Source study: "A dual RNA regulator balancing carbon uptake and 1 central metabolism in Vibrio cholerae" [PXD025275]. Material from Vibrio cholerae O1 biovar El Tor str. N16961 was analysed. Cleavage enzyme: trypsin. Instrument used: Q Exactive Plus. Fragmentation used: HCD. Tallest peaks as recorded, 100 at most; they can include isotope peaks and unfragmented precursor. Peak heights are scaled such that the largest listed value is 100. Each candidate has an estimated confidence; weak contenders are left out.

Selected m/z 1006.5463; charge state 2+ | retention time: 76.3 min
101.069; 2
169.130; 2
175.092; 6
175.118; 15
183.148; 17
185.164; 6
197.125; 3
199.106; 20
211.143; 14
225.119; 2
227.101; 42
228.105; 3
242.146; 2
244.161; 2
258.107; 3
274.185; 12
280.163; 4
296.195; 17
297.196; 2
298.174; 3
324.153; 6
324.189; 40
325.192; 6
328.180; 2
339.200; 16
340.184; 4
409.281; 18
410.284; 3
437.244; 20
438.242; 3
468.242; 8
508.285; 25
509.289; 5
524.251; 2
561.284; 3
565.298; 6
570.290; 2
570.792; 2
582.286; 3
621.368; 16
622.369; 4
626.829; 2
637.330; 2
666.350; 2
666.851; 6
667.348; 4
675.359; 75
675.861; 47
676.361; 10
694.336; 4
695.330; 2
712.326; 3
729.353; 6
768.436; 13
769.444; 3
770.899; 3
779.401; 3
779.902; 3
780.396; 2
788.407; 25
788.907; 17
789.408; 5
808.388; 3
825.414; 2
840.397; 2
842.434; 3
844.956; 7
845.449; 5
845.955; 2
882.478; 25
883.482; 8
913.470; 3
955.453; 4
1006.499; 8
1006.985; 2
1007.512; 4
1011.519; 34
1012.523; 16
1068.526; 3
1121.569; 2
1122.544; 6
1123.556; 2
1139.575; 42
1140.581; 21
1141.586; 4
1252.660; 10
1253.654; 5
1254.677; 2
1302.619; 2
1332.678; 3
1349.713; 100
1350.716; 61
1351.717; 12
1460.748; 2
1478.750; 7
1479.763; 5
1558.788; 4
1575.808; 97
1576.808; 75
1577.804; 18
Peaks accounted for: Imm-Q = 101.069, y1 = 175.118, int IP-CO = 183.148, a2 = 197.125, int PE-CO = 199.106, int IP = 211.143, b2 = 225.119, int PE = 227.101, int PE isotope = 228.105, int QE = 258.107, y2 = 274.185, a3 = 296.195, a3 isotope = 297.196, int PEP = 324.153, b3 = 324.189, b3 isotope = 325.192, int PLQ = 339.200, int IPE = 340.184, y3 = 437.244, int EPLQ = 468.242, y4 = 508.285, y4 isotope = 509.289, y9-H2O++ = 561.284, int PEPLQ = 565.298, y9++ = 570.290, y9++ isotope = 570.792, int PLQEN = 582.286, y5 = 621.368, y5 isotope = 622.369, y10++ = 626.829, y11-H2O++ = 666.350, y11-NH3++ = 666.851, y11-NH3++ isotope = 667.348, y11++ = 675.359, y11++ isotope = 675.861, y11++ 2nd isotope = 676.361, int PEPLQE = 694.336, int PLQENF = 729.353, y6 = 768.436, y6 isotope = 769.444, y13-H2O++ = 779.401, y13-H2O++ isotope = 779.902, y13++ = 788.407, y13++ isotope = 788.907, y13++ 2nd isotope = 789.408, y14++ = 844.956, y7 = 882.478, y7 isotope = 883.482, y8 = 1011.519, y8 isotope = 1012.523, y9-H2O = 1121.569, y9-NH3 = 1122.544, y9-NH3 isotope = 1123.556, y9 = 1139.575, y9 isotope = 1140.581, y9 2nd isotope = 1141.586, y10 = 1252.660, y10 isotope = 1253.654, y11-NH3 = 1332.678, y11 = 1349.713, y11 isotope = 1350.716, y11 2nd isotope = 1351.717, y12-H2O = 1460.748, y12 = 1478.750, y12 isotope = 1479.763, y13 = 1575.808, y13 isotope = 1576.808, y13 2nd isotope = 1577.804
Possible sequences:
  [Gln->pyro-Glu]-QLVIPEPLQENFIAYVR, probability 0.99
Chemical formula: C95H146N22O26 | Monoisotopic mass: 2011.0779 Da | Mass error: +0.1 ppm | Cleavages seen: 15 of 16 | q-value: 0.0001 | Taxon: Vibrio cholerae | Observed mass: 2011.078 Da